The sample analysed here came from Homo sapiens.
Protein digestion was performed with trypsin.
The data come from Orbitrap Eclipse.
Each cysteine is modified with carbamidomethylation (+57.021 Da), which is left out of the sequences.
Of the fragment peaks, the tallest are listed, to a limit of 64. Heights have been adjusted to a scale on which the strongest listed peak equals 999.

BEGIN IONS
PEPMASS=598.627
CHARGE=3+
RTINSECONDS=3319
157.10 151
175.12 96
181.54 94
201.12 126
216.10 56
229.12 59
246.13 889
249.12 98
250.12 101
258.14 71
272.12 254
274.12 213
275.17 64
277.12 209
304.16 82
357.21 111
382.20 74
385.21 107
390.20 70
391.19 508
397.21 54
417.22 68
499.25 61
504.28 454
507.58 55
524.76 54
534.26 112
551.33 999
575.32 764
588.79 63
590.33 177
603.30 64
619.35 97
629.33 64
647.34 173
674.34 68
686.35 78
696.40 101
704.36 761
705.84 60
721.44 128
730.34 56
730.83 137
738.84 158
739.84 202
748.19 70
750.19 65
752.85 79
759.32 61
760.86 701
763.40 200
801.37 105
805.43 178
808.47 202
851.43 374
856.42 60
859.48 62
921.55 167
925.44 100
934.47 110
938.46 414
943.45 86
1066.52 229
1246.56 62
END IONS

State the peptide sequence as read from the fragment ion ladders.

Since the precursor at m/z 598.627 has charge 3+, its neutral mass is 1792.859 Da.

y series from the C-terminal end, starting value H2O + H+ (19.018):
y1 175.12: +156.10 = R
y2 304.16: +129.04 = E
y3 391.19: +87.03 = S
y4 504.28: +113.09 = L/I
y5 575.32: +71.04 = A
y6 704.36: +129.04 = E
y7 851.43: +147.07 = F
y8 938.46: +87.03 = S
y9 1066.52: +128.06 = Q
From the last y ion up to MH+: 727.35 = a gap that this step does not resolve

Stepping through the b ions from the N-terminus, beginning from a proton (1.007):
b? 157.10: +156.09 = perhaps R, or G + V (order unknown)
b? 272.12: +115.02 = D
b? 385.21: +113.09 = L/I
b? 499.25: +114.04 = N
b? 856.42: +357.17 = a gap that this step does not resolve
b? 943.45: +87.03 = S

Given the precursor mass, the b ion at 499.25 and the y ion at 1066.52 break bonds that are 229.10 apart: perhaps Q + T (order unknown)

Combined: <156.09>DLN<229.10>QSFEALSER. These steps give only the mass of each gap. Read L as L or I.

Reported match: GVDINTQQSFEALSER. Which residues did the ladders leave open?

156.09 Da is GV, whose residues add up to 156.090.
229.10 Da is TQ, whose residues add up to 229.106.
Calculated mass 1792.859 Da; observed 1792.859 Da.

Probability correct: 0.99
Fragment assignments:
575.32: y5
704.36: y6
391.19: y3
504.28: y4
938.46: y8
851.43: y7
272.12: b3
1066.52: y9
157.10: b2
357.21: a4
385.21: b4
925.44: b9-H2O
175.12: y1
943.45: b9
304.16: y2
686.35: y6-H2O
588.79: y10-H2O²⁺
499.25: b5
856.42: b8
524.76: y9-H2O²⁺